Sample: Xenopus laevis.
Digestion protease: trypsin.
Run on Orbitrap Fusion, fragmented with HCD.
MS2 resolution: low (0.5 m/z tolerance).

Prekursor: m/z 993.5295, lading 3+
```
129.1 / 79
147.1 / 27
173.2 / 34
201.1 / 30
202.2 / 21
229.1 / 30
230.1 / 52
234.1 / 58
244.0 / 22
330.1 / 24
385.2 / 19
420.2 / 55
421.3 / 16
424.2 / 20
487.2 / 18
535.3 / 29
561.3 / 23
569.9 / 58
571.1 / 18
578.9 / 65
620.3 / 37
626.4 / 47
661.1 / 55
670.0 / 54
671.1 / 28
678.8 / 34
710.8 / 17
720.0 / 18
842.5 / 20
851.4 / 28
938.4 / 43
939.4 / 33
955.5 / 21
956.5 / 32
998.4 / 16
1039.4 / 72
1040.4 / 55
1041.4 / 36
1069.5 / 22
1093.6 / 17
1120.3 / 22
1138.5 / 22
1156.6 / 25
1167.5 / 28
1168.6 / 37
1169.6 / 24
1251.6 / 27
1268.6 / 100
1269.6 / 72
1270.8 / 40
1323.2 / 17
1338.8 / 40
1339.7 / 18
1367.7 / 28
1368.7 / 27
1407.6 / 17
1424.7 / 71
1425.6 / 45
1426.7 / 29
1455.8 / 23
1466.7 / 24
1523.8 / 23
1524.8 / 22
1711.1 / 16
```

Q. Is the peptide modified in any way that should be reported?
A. None to report.

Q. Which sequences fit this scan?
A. DLTKPSLSLNSISVVGVTQTSCQSLSVSK
Estimated confidence: near certain, 99%

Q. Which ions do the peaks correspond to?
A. y_1-H2O = 129.1, y_1 = 147.1, a_2 = 201.1, b_2 = 229.1, b_4^2 = 230.1, y_2 = 234.1, b_3 = 330.1, y_4 = 420.2, y_4 M+1 = 421.3, b_10^2 = 535.3, b_11^2 = 578.9, y_6 = 620.3, b_13^2 = 678.8, b_8 = 842.5, y_8 = 851.4, y_9 = 938.4, b_9 or y_19^2 = 955.5, y_10 = 1039.4, y_10 M+1 = 1040.4, b_10 = 1069.5, b_11-H2O = 1138.5, b_11 = 1156.6, y_11 = 1167.5, b_12-H2O or y_12-NH3 = 1251.6, y_12 = 1268.6, b_13-H2O = 1338.8, b_13-H2O M+1 = 1339.7, y_13 = 1367.7, y_13 M+1 = 1368.7, y_14-NH3 or b_28-H2O^2 = 1407.6, y_14 = 1424.7, y_14 M+1 = 1425.6, b_14 = 1455.8, y_15 = 1523.8, y_15 M+1 = 1524.8, b_17 = 1711.1

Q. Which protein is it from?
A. Zona pellucida sperm-binding protein 4 (zp4.L, Q05AT7), residues 197 to 225.

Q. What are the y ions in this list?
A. y1, y2, y4, y6, y8, y9, y10, y11, y12, y13, y14 and y15.